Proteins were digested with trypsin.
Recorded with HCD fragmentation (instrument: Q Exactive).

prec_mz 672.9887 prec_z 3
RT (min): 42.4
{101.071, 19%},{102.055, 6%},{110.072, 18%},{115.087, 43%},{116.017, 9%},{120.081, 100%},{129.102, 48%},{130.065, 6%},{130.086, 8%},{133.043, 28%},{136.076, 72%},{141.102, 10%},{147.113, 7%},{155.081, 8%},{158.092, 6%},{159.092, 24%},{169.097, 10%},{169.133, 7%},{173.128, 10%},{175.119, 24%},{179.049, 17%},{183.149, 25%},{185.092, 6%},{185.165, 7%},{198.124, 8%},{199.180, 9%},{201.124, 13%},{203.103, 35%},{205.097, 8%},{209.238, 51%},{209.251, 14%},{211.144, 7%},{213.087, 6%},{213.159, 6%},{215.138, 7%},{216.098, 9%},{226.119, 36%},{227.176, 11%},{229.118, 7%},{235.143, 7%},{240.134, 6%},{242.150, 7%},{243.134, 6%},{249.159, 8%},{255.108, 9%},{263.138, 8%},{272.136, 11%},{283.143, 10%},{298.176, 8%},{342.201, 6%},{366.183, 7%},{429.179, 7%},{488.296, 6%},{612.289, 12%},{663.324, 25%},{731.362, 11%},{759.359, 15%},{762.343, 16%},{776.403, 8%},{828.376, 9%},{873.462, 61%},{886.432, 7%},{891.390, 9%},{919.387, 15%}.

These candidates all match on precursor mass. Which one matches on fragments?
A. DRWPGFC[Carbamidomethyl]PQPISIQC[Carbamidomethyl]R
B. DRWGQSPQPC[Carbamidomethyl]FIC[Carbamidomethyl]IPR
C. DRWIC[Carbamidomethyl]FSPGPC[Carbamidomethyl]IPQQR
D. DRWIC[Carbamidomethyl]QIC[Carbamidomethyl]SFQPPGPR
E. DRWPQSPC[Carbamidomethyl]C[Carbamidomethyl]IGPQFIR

Chosen: A (DRWPGFC[Carbamidomethyl]PQPISIQC[Carbamidomethyl]R).

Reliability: 99%
Assigned peaks: [(101.07, "imm(Q)"), (120.08, "imm(F)"), (133.04, "imm(C(cam))"), (158.09, "y1-NH3"), (159.09, "imm(W)"), (175.12, "y1"), (255.11, "b2-NH3"), (272.14, "b2"), (298.18, "int(PIS)"), (612.29, "b5"), (663.32, "y5"), (731.36, "a6"), (759.36, "b6"), (776.40, "y6"), (873.46, "y7"), (891.39, "a7"), (919.39, "b7")]